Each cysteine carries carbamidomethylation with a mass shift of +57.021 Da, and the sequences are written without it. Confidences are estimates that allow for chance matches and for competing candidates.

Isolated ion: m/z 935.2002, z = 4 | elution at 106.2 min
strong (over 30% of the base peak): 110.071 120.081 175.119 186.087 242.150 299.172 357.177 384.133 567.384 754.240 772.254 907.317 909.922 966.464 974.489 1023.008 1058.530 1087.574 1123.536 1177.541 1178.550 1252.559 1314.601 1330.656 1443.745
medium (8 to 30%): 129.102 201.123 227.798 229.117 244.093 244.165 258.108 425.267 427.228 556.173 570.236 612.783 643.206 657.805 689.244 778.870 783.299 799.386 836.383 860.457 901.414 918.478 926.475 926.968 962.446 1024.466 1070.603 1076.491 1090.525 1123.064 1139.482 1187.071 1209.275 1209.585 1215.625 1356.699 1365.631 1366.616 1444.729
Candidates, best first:
  IDQLECDHQLIQEALIFDNKHTNYNMEHIR - 99%
Modified residues: only the fixed ones
Precursor mass error: -0.2 ppm
Organism: Mus musculus
Precursor neutral mass: 3736.772 Da
Order taken from the database: I1-D2, L4-Q9, Q12-E13, N19-K20, N25-E27, H28-I29
Matched peaks: y14^2 (909.922), b3 (357.177), H immonium (110.071), y10 (1314.601), y19-NH3^2 (1178.550), y9 (1177.541), y15^2 (966.464), y1 (175.119), b10 (1252.559), internal-QL (242.150), y16^2 (1023.008), y17^2 (1058.530), F immonium (120.081), b2 (229.117), b11 (1365.631), b9 (1139.482), a2 (201.123), y8 (1076.491), y13^2 (836.383), internal-QE (258.108), internal-DQ (244.093), y10^2 (657.805), y6 (799.386), y12^2 (778.870), y3 (425.267), b9^2 (570.236), y19^2 (1187.071), y14-NH3^2 (901.414), y7 (962.446)

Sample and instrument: The sample was sourced from Mus musculus. The sample was digested using trypsin. Spectra from Orbitrap Exploris 480, fragmentation method HCD.